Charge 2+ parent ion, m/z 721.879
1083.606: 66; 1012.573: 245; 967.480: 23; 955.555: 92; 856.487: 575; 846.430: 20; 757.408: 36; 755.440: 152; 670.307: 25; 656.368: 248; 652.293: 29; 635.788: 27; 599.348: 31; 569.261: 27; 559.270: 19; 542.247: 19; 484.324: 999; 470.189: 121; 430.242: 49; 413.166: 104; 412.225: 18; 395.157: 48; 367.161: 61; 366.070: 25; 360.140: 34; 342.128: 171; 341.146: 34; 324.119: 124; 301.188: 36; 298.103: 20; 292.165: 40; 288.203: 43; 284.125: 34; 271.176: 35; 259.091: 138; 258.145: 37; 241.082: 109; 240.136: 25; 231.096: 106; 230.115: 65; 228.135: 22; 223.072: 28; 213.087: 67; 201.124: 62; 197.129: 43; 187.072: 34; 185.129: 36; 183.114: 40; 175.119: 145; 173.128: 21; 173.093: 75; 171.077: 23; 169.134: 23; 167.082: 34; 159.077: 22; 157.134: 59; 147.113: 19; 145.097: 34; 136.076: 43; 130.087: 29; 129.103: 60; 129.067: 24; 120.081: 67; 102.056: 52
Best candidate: EETAGVTVGDPVLR, 99%
Intensity explained: 78%; Bond coverage: 11 of 13; Protein match: V-type proton ATPase catalytic subunit A (DASC09_012880, A0AAV5QGJ1); Peptide ends: one end was not made by the enzyme; Residues whose order the peaks leave open: P11-V12
Identified fragments: {"y1": 175.119, "y2": 288.203, "y4": 484.324, "y5": 599.348, "y6": 656.368, "y7": 755.440, "y8": 856.487, "y9": 955.555, "y10": 1012.573, "y11": 1083.606, "b2": 259.091, "b3": 360.140, "y2-NH3": 271.176, "b2-H2O": 241.082, "b3-H2O": 342.128, "b4-H2O": 413.166, "b5-H2O": 470.189, "b6-H2O": 569.261, "b7-H2O": 670.307, "a1": 102.056, "a2": 231.096, "int. AG": 129.067, "int. TA-CO": 145.097, "int. PV-CO": 169.134, "int. TA": 173.093, "int. VT-CO": 173.128, "int. VT-H2O": 183.114, "int. PV": 197.129, "int. VT": 201.124, "int. DP": 213.087, "int. AGV": 228.135, "int. TAG": 230.115, "int. GVT-H2O": 240.136, "int. GVT": 258.145}

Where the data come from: The biological source of the sample is Saccharomycopsis capsularis. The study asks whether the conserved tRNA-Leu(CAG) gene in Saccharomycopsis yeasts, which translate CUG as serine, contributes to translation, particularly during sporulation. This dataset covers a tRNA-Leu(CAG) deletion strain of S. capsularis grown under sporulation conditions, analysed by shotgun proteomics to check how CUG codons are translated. Sample conditions: strain: NRRL Y-17639; genotype: tRNA-Leu(CAG) deletion; material: cells; treatment: sporulation condition; medium: YM agar; time: 24 days at 25 °C. Cleaved with trypsin. MS/MS acquired on Q Exactive. The peak lists were processed by MaxQuant, which moves fragments of known charge to their 1+ m/z.